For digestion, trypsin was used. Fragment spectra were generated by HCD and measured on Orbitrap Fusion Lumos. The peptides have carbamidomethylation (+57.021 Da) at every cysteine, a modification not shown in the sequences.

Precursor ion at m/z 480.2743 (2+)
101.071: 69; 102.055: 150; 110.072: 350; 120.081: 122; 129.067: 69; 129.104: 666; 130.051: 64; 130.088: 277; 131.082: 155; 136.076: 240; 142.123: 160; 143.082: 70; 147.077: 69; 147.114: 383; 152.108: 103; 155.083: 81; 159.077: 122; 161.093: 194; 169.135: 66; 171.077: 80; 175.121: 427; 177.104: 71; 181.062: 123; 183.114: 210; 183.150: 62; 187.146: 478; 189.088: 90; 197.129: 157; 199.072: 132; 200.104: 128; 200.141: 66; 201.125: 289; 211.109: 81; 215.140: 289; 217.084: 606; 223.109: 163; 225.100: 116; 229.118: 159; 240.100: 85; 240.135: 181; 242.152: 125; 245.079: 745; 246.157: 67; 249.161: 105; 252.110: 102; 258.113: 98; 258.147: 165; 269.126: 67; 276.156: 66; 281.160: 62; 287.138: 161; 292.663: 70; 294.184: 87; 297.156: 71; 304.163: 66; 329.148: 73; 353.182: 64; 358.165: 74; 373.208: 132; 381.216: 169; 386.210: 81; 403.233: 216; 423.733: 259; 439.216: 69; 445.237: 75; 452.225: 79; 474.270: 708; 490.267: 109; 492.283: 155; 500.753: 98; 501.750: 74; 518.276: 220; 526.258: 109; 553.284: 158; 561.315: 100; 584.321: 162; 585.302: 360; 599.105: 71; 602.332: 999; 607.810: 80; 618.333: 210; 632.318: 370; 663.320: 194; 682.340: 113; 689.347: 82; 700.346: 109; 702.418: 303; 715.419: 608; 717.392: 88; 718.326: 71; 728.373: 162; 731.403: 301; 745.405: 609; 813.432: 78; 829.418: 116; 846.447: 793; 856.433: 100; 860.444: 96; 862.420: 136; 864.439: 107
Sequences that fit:
  LTLNHSFK	99%
Elemental formula: C44H70N12O12 | Mass error: +10.9 ppm | Share of listed intensity explained: 32% | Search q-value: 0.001 | Stretches of unproven order: none
Ion assignments: 110.072 -> immonium H, 120.081 -> immonium F, 129.104 -> y1-H2O, 130.088 -> y1-NH3, 147.114 -> y1, 187.146 -> a2, 197.129 -> b2-H2O, 215.140 -> b2, 281.160 -> b5-H2O^2, 294.184 -> y2, 373.208 -> y6^2, 381.216 -> y3, 423.733 -> y7^2, 452.225 -> int(LNHS), 518.276 -> y4, 561.315 -> b5-H2O, 632.318 -> y5, 728.373 -> y6-NH3, 745.405 -> y6, 813.432 -> b7, 829.418 -> y7-NH3, 846.447 -> y7